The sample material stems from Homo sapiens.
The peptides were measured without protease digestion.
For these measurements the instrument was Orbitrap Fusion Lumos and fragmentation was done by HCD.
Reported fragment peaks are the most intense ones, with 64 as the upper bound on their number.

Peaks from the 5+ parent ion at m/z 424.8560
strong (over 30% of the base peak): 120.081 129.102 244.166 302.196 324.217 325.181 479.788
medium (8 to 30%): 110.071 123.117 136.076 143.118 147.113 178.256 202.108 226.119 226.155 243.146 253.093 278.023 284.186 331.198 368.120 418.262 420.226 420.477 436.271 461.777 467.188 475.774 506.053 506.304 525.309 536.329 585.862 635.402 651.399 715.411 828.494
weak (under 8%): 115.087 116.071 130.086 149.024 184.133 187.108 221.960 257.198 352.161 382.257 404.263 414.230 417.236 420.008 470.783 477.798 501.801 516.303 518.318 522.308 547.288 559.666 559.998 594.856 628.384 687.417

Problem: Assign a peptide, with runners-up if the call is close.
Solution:
1. VDHDKKKVVISIRGTLSPK | 0.99

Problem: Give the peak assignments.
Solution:
110.071: imm(H)
129.102: y1-H2O
130.086: y1-NH3
147.113: y1
187.108: a2
226.155: y2-H2O
244.166: y2
331.198: y3
352.161: b3
368.120: int. DHD
417.236: b7-H2O++
436.271: y8++
467.188: b4
470.783: y9-H2O++
475.774: b8++
479.788: y9++
516.303: b9-H2O++
525.309: b9++
536.329: y10++
559.666: b15+++
559.998: b15+++ 13C
585.862: y11++
635.402: y12++

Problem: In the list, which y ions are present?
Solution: y1, y2, y3, y8, y9, y10, y11 and y12.

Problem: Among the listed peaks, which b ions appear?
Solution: b3, b4, b8, b9 and b15.

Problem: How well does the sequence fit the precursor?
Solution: Since the calculated m/z is 424.8568, the error works out to -1.9 ppm.